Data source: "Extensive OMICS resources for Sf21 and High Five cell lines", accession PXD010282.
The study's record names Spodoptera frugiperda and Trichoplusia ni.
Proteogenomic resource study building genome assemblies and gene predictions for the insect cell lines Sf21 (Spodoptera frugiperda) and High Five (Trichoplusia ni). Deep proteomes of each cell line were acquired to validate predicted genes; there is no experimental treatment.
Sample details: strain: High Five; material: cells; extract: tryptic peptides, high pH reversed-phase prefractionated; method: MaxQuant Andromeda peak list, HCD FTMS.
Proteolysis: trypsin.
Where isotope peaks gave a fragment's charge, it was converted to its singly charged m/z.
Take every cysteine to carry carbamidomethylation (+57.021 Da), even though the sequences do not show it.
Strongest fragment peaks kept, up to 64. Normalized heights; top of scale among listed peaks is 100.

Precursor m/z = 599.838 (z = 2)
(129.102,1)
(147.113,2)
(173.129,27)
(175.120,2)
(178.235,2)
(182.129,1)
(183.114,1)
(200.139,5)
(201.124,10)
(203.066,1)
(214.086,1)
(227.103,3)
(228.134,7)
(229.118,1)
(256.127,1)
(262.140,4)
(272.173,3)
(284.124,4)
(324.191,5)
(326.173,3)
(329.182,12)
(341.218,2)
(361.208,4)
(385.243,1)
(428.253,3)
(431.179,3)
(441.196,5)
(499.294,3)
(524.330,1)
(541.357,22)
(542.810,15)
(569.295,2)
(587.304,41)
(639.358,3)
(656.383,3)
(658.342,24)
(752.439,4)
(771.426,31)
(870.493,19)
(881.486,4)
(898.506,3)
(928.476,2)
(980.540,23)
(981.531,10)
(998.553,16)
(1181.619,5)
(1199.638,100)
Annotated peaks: 587.304 y5, 771.426 y7, 173.129 a2, 658.342 y6, 980.540 y9-H2O, 870.493 y8, 998.553 y9, 329.182 b3, 201.124 b2, 981.531 y9-NH3, 228.134 internal-VQ, 200.139 internal-VQ-CO, 441.196 internal-PEVD, 361.208 y3, 262.140 y2, 227.103 internal-PE, 326.173 internal-PEV, 428.253 b4, 147.113 y1, 341.218 internal-QVL, 569.295 y5-H2O, 129.102 y1-H2O, 183.114 b2-H2O, 229.118 internal-EV
Plausible peptides:
  TVQVLAPEVDK - near certain, 99%
Mods: none
Formula: C53H91N13O18
Backbone bonds with an ion: 8 of 10
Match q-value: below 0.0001